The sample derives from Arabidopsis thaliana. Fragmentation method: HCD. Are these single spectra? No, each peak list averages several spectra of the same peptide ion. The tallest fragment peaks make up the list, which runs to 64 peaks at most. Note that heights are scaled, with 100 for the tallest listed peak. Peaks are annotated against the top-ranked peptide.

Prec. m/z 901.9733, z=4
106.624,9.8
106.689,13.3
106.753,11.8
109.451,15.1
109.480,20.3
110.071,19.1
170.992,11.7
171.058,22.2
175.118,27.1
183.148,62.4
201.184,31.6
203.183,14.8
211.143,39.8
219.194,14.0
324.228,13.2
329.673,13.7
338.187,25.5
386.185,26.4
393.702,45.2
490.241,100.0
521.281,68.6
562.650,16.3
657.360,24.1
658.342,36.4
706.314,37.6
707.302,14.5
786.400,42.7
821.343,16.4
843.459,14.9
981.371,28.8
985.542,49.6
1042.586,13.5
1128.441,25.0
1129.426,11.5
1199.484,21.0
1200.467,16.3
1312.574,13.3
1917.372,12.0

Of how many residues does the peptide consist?
It has 27 residues.

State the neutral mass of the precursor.
3603.864 Da, calculated as (m/z − 1.00728) × 4.

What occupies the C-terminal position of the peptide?
Arginine, symbol R.

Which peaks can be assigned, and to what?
{"y1+ +R": 175.118, "y4+ +SPM": 490.241, "y6+ +TD": 706.314, "y7+ +D": 821.343, "y8+ +C(+57.02)": 981.371, "y9+ +F": 1128.441, "y10+ +A": 1199.484, "y11+ +I": 1312.574, "b2+ +(+304.21)-TD": 521.281, "b3+ +H": 658.342, "b3++": 329.673, "b4+ +Q": 786.400, "b4++": 393.702, "b10++": 843.459, "b10+++": 562.650, "b13++ +LGN": 985.542, "b13+++": 657.360, "y3-NH3+": 386.185, "int. PI-CO": 183.148, "int. PI": 211.143, "int. IPI": 324.228, "H immonium": 110.071}

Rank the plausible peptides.
  (+304.21)-TDHQPIK(+304.21)EGALGNIPIIAFC(+57.02)DTDSPMR (0.99)

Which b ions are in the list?
b2, b3, b4, b10 and b13.

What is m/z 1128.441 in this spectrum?
For m/z 1128.441, the assignment is y9+: the last 9 residues (FCDTDSPMR), charge 1+.